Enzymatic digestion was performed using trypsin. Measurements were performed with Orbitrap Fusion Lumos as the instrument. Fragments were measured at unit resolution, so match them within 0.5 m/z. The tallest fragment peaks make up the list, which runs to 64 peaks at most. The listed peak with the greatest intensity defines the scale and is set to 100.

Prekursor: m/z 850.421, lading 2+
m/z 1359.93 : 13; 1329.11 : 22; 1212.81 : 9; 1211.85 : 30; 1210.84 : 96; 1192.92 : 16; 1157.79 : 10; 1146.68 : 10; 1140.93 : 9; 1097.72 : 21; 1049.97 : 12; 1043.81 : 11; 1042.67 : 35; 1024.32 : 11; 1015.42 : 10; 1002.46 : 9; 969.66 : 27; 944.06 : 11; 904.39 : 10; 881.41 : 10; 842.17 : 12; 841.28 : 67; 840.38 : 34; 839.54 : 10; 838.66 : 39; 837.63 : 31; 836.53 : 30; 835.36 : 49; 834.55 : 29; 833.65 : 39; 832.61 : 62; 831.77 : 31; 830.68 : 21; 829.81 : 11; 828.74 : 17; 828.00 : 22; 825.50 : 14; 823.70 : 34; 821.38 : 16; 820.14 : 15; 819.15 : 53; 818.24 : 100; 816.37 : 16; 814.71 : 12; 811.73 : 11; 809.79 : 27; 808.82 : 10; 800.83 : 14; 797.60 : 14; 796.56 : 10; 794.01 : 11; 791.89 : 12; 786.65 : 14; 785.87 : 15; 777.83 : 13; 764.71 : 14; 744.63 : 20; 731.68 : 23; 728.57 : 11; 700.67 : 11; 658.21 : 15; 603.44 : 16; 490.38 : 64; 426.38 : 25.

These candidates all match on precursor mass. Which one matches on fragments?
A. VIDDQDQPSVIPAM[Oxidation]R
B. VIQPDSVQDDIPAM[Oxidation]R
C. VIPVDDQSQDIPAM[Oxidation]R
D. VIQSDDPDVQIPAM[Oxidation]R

Answer: D

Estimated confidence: very high
What each peak is:
ion	m/z
y4	490.38
y5	603.44
y6	731.68
y13²⁺	744.63
y7	830.68
parent-H2O²⁺	841.28
b9	969.66
y9	1042.67
y9 M+1	1043.81
b10	1097.72
y10	1157.79
b11	1210.84
b11 M+1	1211.85
y12	1359.93